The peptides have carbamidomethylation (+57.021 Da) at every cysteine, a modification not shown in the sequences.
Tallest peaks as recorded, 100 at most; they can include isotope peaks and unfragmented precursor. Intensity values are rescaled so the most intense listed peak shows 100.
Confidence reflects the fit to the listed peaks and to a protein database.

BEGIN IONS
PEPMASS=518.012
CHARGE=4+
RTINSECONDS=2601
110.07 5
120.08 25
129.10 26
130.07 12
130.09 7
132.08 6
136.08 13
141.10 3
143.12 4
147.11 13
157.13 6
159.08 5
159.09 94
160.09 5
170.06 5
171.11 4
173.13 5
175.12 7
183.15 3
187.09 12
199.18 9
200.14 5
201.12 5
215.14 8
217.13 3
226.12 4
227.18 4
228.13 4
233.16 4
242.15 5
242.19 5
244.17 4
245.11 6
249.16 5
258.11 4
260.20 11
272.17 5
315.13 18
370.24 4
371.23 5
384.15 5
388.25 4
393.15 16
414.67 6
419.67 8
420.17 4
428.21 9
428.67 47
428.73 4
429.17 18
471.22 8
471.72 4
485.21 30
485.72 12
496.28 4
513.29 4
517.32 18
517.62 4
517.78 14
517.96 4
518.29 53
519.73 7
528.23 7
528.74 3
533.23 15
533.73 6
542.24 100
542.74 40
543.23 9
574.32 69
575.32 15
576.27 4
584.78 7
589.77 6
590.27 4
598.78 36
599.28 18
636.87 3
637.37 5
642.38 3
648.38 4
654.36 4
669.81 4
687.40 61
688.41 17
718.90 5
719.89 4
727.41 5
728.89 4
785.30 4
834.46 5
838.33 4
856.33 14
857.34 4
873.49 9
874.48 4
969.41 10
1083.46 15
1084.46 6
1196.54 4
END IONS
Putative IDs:
1) ERHSCDALNLWLGEQLK | 0.99
Modified residues: only the fixed ones
Chemical formula: C89H141N27O28S
Calculated monoisotopic mass: 2068.0160 Da
Share of listed intensity explained: 69%
Bond coverage: 10 of 16
Interpreted peaks: 147.11: y1 +K | 260.20: y2 +L | 388.25: y3 +Q | 574.32: y5 +GE | 687.40: y6 +L | 873.49: y7 +W | 785.30: b6 | 393.15: b6²⁺ | 856.33: b7 +A | 428.67: b7²⁺ | 969.41: b8 +L | 485.21: b8²⁺ | 1083.46: b9 +N | 542.24: b9²⁺ | 1196.54: b10 +L | 598.78: b10²⁺ | 129.10: y1-H2O | 130.09: y1-NH3 | 242.19: y2-H2O | 370.24: y3-H2O | 371.23: y3-NH3 | 428.73: y7-NH3²⁺ | 384.15: b6-H2O²⁺ | 838.33: b7-H2O | 419.67: b7-H2O²⁺ | 533.23: b9-H2O²⁺ | 589.77: b10-H2O²⁺ | 143.12: int LG-CO | 171.11: int LG | 200.14: int LN-CO | 228.13: int LN | 242.15: int QL | 258.11: int EQ | 315.13: int GEQ | 428.21: int LGEQ | 110.07: imm(H) | 159.09: imm(W) | 160.09: imm(W)+i | 420.17: b7-H2O²⁺+i | 429.17: b7²⁺+i | 485.72: b8²⁺+i | 533.73: b9-H2O²⁺+i | 542.74: b9²⁺+i | 575.32: y5+i | 590.27: b10-H2O²⁺+i | 599.28: b10²⁺+i | 688.41: y6+i | 857.34: b7+i | 1084.46: b9+i

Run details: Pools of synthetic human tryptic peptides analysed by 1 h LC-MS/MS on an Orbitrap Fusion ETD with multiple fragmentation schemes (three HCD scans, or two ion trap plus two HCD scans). Spectra were acquired by HCD fragmentation. Material: synthetic peptides.